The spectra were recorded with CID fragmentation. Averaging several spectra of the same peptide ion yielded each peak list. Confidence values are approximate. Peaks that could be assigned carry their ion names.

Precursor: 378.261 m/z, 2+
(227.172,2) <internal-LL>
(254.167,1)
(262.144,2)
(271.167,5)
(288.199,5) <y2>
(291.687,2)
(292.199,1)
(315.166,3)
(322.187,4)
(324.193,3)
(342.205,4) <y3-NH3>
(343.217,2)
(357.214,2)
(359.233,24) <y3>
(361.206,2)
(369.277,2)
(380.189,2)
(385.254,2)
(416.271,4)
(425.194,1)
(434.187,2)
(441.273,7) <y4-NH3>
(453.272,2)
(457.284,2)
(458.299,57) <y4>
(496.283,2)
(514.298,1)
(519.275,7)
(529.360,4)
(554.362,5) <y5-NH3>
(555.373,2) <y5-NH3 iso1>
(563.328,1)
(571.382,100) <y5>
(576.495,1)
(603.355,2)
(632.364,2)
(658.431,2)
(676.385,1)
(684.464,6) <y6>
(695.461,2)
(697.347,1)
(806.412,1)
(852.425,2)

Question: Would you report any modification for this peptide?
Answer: No, none to report.

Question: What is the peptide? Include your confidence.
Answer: ALLVALR
How sure: firm
Runners-up: nothing close

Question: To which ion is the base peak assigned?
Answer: What appears at m/z 571.382 is y5, namely the last 5 residues (LVALR), charge 1+.